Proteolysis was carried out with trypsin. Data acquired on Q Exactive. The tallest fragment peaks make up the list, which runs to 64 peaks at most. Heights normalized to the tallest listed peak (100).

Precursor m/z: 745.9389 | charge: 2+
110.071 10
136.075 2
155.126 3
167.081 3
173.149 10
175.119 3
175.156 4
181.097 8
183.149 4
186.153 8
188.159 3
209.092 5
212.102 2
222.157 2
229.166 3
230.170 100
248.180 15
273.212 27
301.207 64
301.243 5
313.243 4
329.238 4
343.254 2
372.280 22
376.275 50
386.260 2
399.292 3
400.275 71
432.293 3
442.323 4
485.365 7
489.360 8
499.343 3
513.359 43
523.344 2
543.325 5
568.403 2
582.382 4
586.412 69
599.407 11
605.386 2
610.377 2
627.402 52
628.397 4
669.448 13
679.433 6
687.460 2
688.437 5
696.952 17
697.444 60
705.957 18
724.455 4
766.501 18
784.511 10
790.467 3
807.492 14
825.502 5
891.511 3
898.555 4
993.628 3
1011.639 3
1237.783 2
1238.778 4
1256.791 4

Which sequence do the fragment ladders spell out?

Neutral precursor mass: 1489.863 Da, from m/z 745.9389 at charge 2+.

Stepping through the y ions from the C-terminus, beginning from water plus a proton (19.018):
y1 376.275: +357.257 = K(+229.16)
y2 489.360: +113.085 = L/I
y3 586.412: +97.052 = P
Beyond the last y ion, up to the whole peptide (MH+): 904.46 = a gap that this step does not resolve

b series, N-terminal end first, starting from the mass of a proton (1.007):
b1 301.207: +300.200 = A with the terminal +229.16
b2 400.275: +99.068 = V
b3 513.359: +113.084 = L/I
b4 627.402: +114.043 = N
b5 724.455: +97.053 = P

Given the precursor mass, the b ion at 724.455 and the y ion at 586.412 break bonds that are 181.01 apart: T(+79.97)

So the match is [TMT6plex]-AVLNPT[Phospho]PIK[TMT6plex], and its mass works out to 1489.868 Da. Caveat: nothing in these steps tells L from I.

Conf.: 0.99
Fragment assignments:
m/z 376.275: y1
m/z 489.360: y2
m/z 586.412: y3
m/z 301.207: b1
m/z 400.275: b2
m/z 513.359: b3
m/z 627.402: b4
m/z 724.455: b5
m/z 568.403: y3-H2O
m/z 669.448: y4-H3PO4
m/z 766.501: y5-H3PO4
m/z 993.628: y7-H3PO4
m/z 610.377: b4-NH3
m/z 807.492: b6-H3PO4
m/z 273.212: a1
m/z 372.280: a2
m/z 485.365: a3
m/z 599.407: a4
m/z 696.952: parent-H3PO4^2
m/z 212.102: int NP
m/z 230.170: intact tag